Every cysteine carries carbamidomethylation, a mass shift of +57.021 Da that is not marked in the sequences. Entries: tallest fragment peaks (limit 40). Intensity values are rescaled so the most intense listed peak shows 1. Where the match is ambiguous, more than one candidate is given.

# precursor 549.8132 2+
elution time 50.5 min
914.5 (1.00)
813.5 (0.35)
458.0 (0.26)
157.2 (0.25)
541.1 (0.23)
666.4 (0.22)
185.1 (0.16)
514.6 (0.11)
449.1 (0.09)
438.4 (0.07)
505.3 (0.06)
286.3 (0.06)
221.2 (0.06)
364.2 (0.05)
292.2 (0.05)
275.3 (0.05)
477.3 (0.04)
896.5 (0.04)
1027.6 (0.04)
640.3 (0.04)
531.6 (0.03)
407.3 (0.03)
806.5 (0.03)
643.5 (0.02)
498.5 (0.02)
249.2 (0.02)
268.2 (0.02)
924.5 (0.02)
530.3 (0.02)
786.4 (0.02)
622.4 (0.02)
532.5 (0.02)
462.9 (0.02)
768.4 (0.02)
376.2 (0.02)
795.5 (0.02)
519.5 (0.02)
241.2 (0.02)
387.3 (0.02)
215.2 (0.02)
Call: ALTFDIYKK
How sure: confident
Chemical formula: C53H83N11O14 | Error: -0.2 ppm | Share of listed intensity explained: 87% | Protein: Creatine kinase M-type (CKM, A0A6J0T6F6) | Protein positions: 33-41 | Taxon: Pogona vitticeps | Neutral mass: 1097.612 Da | Stretches of unproven order: D5-I6
Marked peaks: [(914.5, "y7+"), (813.5, "y6+"), (458.0, "y7++"), (157.2, "a2+"), (541.1, "precursor-H2O++"), (666.4, "y5+"), (185.1, "b2+"), (514.6, "y8++"), (449.1, "y7-H2O++"), (438.4, "y3+"), (505.3, "y8-H2O++"), (286.3, "b3+"), (275.3, "y2+"), (896.5, "y7-H2O+"), (1027.6, "y8+"), (407.3, "y6++"), (806.5, "b7-H2O+"), (643.5, "b6-H2O+"), (268.2, "b3-H2O+"), (924.5, "a8+"), (530.3, "b5-H2O+"), (795.5, "y6-H2O+")]

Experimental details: Sample: Pogona vitticeps. Cleaved with trypsin. Instrument | Orbitrap Fusion Lumos. Low-resolution MS/MS; allow 0.5 m/z on fragment masses.